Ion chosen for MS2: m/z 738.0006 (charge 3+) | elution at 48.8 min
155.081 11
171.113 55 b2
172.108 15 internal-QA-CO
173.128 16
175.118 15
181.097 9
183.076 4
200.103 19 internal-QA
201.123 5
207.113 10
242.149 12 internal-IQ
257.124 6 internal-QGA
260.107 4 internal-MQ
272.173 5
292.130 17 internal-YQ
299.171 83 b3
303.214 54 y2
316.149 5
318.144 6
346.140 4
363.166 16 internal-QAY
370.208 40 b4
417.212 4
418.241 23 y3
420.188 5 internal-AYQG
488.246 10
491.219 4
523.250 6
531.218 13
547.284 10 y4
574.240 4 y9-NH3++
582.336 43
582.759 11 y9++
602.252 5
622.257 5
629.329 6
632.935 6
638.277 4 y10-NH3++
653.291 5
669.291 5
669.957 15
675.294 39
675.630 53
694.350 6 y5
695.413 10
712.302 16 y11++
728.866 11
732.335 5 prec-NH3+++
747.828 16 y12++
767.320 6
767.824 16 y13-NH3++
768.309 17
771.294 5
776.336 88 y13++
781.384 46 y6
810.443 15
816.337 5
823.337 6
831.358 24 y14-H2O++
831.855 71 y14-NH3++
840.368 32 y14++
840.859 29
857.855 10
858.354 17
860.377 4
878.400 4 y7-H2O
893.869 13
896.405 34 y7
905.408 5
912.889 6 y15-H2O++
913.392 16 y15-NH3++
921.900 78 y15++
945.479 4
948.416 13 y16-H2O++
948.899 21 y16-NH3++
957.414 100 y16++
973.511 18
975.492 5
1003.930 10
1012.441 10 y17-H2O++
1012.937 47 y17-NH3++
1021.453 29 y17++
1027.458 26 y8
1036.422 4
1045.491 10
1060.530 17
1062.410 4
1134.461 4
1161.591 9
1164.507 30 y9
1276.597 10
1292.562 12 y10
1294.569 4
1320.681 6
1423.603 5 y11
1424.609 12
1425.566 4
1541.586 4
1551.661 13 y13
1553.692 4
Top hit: GIQAYQGAMQHMDSFEDRK
Est. probability: 99%
Modifications: none
Calculated mass: 2210.9837 Da
Matched intensity: 66%
From protein: 3-hydroxy-D-aspartate aldolase (bhcC, A1B8Z1)
Protein's organism: Paracoccus denitrificans
Precursor neutral mass: 2210.980 Da

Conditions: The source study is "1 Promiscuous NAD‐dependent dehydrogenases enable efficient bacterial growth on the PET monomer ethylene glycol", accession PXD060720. The sample material stems from Paracoccus denitrificans SD1. Conditions of this sample: material: cells. Protein digestion was performed with trypsin. Which instrument and fragmentation? Orbitrap Exploris 480 and HCD.